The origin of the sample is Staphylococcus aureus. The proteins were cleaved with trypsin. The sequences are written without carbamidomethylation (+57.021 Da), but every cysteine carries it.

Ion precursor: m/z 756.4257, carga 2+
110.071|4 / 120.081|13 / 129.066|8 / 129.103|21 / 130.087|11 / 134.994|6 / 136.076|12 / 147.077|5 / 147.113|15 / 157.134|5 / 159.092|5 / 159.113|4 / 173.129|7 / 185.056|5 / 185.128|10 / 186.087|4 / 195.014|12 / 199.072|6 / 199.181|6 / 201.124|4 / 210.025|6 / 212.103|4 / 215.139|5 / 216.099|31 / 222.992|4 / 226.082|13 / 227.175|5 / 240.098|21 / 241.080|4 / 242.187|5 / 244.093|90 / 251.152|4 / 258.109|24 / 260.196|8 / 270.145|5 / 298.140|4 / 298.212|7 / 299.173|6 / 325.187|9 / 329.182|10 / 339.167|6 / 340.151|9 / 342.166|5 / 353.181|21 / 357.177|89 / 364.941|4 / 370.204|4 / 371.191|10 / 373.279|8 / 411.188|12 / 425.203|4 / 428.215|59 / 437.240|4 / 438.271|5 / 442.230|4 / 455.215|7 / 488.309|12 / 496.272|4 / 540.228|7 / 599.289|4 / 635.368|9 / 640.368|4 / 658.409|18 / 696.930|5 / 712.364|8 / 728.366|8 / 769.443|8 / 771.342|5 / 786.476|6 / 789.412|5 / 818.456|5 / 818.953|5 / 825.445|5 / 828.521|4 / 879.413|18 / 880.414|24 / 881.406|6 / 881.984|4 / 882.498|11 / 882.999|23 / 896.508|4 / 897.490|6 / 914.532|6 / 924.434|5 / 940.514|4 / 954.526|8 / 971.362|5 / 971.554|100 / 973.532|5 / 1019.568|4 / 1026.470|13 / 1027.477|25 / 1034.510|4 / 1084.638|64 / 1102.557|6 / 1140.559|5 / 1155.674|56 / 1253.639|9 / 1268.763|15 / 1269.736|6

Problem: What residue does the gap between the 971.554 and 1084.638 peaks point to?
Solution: Taking the difference yields 113.084, in agreement with leucine or isoleucine (L/I), residue mass 113.084.

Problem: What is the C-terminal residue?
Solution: Lysine, i.e. K.

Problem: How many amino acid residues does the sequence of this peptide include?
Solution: It has 14 residues.

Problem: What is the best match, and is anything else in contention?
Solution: {"NELAIGQQGLDLLK": 0.99}

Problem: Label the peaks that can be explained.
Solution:
- y1-H2O, 129.103
- y1-NH3, 130.087
- y1, 147.113
- int(LA-CO), 157.134
- int(LA), 185.128
- int(GQ), 186.087
- int(LL-CO), 199.181
- a2, 216.099
- b2-H2O, 226.082
- int(LL), 227.175
- y2-H2O, 242.187
- b2, 244.093
- y2, 260.196
- int(LAI), 298.212
- int(IGQ), 299.173
- a3, 329.182
- b3-H2O, 339.167
- b3-NH3, 340.151
- b3, 357.177
- y3, 373.279
- b4-NH3, 411.188
- b4, 428.215
- y4, 488.309
- y6, 658.409
- y7-NH3, 769.443
- y7, 786.476
- y8, 914.532
- y9-NH3, 954.526
- y9, 971.554
- y10, 1084.638
- y11, 1155.674
- y12, 1268.763
Likely also present: EQLIFPEIDYDK, charge 2, m/z 755.38; its peaks: b2 258.109, b3 371.191, y3 425.203, y4 540.228, y7 879.413